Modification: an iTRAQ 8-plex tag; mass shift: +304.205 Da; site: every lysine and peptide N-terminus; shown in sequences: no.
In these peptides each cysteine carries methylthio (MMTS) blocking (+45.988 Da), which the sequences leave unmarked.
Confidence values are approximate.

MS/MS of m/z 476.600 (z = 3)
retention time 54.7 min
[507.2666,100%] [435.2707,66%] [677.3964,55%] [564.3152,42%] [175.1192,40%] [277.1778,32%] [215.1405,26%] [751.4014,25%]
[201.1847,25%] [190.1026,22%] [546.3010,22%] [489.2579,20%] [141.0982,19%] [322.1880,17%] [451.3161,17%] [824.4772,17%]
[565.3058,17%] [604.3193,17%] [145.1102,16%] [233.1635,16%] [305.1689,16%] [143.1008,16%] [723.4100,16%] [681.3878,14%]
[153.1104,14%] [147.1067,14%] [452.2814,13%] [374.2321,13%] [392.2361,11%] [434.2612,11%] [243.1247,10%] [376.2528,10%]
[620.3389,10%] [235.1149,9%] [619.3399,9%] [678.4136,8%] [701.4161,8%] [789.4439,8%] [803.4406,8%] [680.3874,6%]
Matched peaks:
175.12  y1 +R
322.19  y2 +F
435.27  y3 +I
564.32  y4 +E
677.40  y5 +L
824.48  y6 +F
507.27  b2 +SD
604.32  b3 +P
751.40  b4 +F
546.30  y4-H2O
489.26  b2-H2O
Putative IDs: {"SDPFLEIFR": 0.99}
PTMs: only the fixed ones | Matched intensity: 51% | Bond coverage: 7 of 8 | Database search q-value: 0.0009 | Protein: Copine-4 (CPNE4, Q96A23) | Location: 175-183 | Observed mass: 1426.778 Da | Residues the ladder does not order: S1-D2

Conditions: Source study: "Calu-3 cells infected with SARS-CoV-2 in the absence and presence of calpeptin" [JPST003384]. Source organism: Homo sapiens. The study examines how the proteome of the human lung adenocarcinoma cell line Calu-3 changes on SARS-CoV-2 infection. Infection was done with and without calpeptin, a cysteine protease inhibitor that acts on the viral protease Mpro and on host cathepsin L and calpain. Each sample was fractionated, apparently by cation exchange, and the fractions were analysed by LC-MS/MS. The sample: strain: Calu-3; material: cells. The proteins were cleaved with trypsin. Acquisition instrument: TripleTOF 5600.